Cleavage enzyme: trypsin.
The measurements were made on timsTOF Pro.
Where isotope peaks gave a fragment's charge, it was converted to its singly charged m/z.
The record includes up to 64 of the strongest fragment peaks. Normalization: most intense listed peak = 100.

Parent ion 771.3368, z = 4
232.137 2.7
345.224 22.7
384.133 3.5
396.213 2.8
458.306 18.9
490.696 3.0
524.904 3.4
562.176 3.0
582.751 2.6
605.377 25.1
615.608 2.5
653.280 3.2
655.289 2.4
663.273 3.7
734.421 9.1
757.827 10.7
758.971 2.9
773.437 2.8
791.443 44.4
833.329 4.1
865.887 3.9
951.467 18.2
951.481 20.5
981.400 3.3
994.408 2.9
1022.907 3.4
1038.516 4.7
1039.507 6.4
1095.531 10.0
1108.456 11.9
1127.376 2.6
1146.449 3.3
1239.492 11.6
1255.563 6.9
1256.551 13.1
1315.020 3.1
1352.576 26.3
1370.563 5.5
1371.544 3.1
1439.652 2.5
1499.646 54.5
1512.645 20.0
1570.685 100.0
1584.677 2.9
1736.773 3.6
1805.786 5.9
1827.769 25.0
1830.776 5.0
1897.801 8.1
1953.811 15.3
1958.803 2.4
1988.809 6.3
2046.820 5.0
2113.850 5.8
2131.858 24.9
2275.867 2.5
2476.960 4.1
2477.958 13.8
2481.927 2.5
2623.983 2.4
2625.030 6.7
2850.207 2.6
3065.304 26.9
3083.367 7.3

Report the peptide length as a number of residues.
25 amino acid residues.

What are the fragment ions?
232.137,y2
345.224,y3
458.306,y4
605.377,y5
734.421,y6
791.443,y7
951.467,y8
1038.516,y9
1095.531,y10
1255.563,y11
1512.645,y13
865.887,y15^2+
833.329,b6
490.696,b7^2+
1108.456,b8
1239.492,b9
1352.576,b10
1499.646,b11
1570.685,b12
1827.769,b14
994.408,b15^2+
663.273,b15^3+
1022.907,b16^2+
2131.858,b17
1146.449,b18^2+
2477.958,b20
2625.030,b21
773.437,y7-18
2113.850,b17-18
562.176,int. PC[+57.0215]C[+57.0215]GS

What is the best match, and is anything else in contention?
#1 KYC[+57.0215]EHDFQMLFAPC[+57.0215]C[+57.0215]GSC[+57.0215]GEFIIGR | 99%

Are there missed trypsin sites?
Uncut after K1; total 1.

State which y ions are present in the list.
y2, y3, y4, y5, y6, y7, y8, y9, y10, y11, y13 and y15.

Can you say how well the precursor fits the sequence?
Against the calculated m/z of 771.3339, the error is +3.8 ppm.

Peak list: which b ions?
b6, b7, b8, b9, b10, b11, b12, b14, b15, b16, b17, b18, b20 and b21.